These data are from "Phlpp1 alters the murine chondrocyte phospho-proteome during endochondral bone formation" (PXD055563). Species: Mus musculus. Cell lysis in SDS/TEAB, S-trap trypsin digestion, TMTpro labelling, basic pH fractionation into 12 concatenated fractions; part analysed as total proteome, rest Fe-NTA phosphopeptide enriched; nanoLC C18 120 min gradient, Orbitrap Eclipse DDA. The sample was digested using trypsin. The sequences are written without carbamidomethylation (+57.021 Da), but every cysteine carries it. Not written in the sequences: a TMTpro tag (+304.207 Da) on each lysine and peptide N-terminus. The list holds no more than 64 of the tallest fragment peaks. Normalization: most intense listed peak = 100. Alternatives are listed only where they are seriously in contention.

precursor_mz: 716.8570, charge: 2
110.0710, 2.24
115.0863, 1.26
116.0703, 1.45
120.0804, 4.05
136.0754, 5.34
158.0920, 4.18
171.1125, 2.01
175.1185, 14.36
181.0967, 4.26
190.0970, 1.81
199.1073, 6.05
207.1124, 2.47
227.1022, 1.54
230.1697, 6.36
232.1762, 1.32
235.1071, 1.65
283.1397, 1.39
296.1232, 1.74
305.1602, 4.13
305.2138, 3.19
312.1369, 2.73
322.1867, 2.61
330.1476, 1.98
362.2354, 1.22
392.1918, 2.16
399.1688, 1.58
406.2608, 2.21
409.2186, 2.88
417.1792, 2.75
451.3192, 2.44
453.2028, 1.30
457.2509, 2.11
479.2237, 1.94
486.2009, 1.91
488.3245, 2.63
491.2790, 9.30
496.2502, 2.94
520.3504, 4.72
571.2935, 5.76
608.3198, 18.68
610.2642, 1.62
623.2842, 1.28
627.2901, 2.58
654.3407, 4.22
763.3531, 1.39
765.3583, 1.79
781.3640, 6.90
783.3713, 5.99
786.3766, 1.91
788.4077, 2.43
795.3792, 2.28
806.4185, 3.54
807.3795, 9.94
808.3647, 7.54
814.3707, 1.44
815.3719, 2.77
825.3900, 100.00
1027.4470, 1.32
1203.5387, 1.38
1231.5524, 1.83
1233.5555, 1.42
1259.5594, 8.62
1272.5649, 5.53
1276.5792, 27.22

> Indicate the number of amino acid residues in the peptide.
It has 10 residues.

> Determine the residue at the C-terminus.
Arginine (R)

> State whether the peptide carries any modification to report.
No reportable modification.

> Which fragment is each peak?
y1 +R = 175.1185 | y2 +F = 322.1867 | y3 +S = 409.2186 | y4 +S = 496.2502 | y5 +M = 627.2901 | y7 +PT = 825.3900 | y9 +SD = 1027.4470 | b1 +T = 406.2608 | b3 +SD = 608.3198 | b5 +PT = 806.4185 | y1-NH3 = 158.0920 | y2-NH3 = 305.1602 | y3-NH3 = 392.1918 | y4-NH3 = 479.2237 | y5-NH3 = 610.2642 | y7-H2O = 807.3795 | y7-NH3 = 808.3647 | b5-H2O = 788.4077 | internal PT-CO = 171.1125 | internal PT-H2O = 181.0967 | internal PT = 199.1073 | internal SF-CO = 207.1124 | internal SF = 235.1071 | internal PTM-H2O = 312.1369 | internal PTM = 330.1476 | internal PTMS = 417.1792 | F immonium = 120.0804 | cleaved tag = 305.2138

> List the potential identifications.
#1 TSDPTMSSFR	confident

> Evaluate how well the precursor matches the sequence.
The calculated value is m/z 716.8567, and the resulting error is +0.4 ppm.

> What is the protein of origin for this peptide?
Collagen alpha-1(XII) chain (Col12a1, Q60847), residues 1095 to 1104.